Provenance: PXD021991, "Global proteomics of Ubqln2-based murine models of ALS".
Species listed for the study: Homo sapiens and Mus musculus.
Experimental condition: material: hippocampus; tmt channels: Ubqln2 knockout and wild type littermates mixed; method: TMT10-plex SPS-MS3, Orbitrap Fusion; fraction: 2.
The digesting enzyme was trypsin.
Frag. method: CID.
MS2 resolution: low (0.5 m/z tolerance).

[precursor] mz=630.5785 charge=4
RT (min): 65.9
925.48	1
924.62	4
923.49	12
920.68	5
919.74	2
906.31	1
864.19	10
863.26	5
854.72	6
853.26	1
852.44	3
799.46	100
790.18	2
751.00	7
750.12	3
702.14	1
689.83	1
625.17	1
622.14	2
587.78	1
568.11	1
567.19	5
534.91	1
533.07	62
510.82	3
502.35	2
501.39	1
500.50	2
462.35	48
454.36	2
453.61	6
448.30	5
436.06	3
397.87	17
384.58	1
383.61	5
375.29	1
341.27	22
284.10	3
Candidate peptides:
1) (+229.16)-LSHNLEPPLDRPAGLEDC(+57.02)TR, 99%
Modifications: a TMT 6/10/11-plex tag on the N-terminus and carbamidomethylation on C18; Theoretical neutral mass: 2518.2801 Da; Error: +1.9 ppm; Bonds covered: 8 of 19; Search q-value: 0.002; Organism: Mus musculus; Neutral mass: 2518.285 Da
Peak annotations: {"436.06": "y(3)", "750.12": "y(13)^2", "533.07": "y(14)^3", "863.26": "y(15)^2", "567.19": "b(3)", "284.10": "b(3)^2", "341.27": "b(4)^2", "397.87": "b(5)^2", "923.49": "b(6)", "462.35": "b(6)^2", "510.82": "b(7)^2", "864.19": "b(14)^2", "920.68": "b(15)^2", "568.11": "b(3) M+1", "924.62": "b(6) M+1"}